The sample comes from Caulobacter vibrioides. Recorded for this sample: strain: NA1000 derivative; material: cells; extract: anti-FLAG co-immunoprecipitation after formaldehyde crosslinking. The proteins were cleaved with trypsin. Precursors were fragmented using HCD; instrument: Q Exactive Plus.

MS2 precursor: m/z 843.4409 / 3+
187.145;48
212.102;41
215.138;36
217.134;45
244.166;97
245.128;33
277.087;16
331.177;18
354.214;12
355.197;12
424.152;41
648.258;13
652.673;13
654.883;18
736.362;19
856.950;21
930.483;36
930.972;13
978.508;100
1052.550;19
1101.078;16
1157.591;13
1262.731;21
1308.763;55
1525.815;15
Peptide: LTGGPFPFWGC(cam)PPKDALTTLQPK (tentative)
Observed mass: 2527.301 Da
Annotated peaks:
y(2): 244.166
y(12): 1308.763
y(12)^2+: 654.883
y(14): 1525.815
y(17)^2+: 978.508
y(21)^2+: 1157.591
b(2): 215.138
y(3)-H2O: 354.214
y(3)-NH3: 355.197
a(2): 187.145
int GGP: 212.102
int PF-CO: 217.134
int PF: 245.128
int PFWGC(cam): 648.258